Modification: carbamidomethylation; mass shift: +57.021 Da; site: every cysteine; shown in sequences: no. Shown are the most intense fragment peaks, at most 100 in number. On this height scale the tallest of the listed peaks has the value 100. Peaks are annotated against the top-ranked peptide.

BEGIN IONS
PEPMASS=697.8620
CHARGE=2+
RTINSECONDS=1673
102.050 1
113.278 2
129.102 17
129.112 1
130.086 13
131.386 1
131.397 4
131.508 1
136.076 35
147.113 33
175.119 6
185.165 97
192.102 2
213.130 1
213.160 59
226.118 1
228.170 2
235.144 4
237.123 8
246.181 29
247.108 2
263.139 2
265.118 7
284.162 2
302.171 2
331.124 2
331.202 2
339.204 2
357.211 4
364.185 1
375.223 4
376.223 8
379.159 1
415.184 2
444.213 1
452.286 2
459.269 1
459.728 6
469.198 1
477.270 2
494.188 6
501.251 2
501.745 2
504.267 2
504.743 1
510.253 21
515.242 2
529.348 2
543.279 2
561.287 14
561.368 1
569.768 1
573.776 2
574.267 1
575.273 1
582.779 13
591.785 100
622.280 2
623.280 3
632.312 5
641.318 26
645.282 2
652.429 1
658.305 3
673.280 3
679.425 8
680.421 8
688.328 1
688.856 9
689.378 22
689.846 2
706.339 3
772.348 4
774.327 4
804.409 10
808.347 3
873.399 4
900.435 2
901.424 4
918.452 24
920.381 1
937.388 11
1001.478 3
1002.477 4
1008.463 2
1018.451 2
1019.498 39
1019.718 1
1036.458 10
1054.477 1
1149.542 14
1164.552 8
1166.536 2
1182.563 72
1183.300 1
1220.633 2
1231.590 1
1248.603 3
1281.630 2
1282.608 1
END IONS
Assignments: 591.785 is y10++; 185.165 is a2; 1182.563 is y10; 213.160 is b2; 1019.498 is y9; 136.076 is imm Y; 147.113 is y1; 246.181 is y2; 641.318 is y11++; 918.452 is y8; 689.378 is y6; 510.253 is y9++; 129.102 is y1-H2O; 1149.542 is b10; 561.287 is y5; 582.779 is y10-H2O++; 130.086 is y1-NH3; 804.409 is y7; 688.856 is precursor-H2O++; 376.223 is b3; 237.123 is int(YT-CO); 1164.552 is y10-H2O; 265.118 is int(YT); 494.188 is int(YTND); 459.728 is y8++; 632.312 is y11-H2O++; 901.424 is y8-NH3; 357.211 is y3-H2O; 235.144 is int(VY-CO); 375.223 is y3; 1248.603 is b11; 706.339 is b6; 501.251 is y9-H2O++; 543.279 is y5-H2O; 263.139 is int(VY); 1281.630 is y11; 247.108 is int(YT-H2O); 331.124 is int(TND); 900.435 is y8-H2O; 228.170 is y2-H2O; 415.184 is int(GEEV); 477.270 is b4; 504.267 is y4; 501.745 is b9-H2O++; 575.273 is b10++; 379.159 is int(YTN); 364.185 is int(VYT); 1231.590 is b11-NH3; 688.328 is b6-H2O
Best match: LVYTNDKGEEVK
Conf.: 0.99
Mass error: +0.4 ppm
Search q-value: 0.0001
Source protein: Ferredoxin--NADP reductase, chloroplastic (AXG93_3612s1120, A0A176WBD1)
Order not shown by the fragments: none

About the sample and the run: Material from Marchantia polymorpha was analysed. Sample details: run type: fraction series; material: thallus with rhizoids; pooled conditions: Tak-1, Tak-2, Mpfer-1, Mpmri-1; extract: strong cation exchange fractionation; fraction: SCX fraction 7. The proteins had been digested by trypsin. Recorded with HCD fragmentation (instrument: Q Exactive Plus).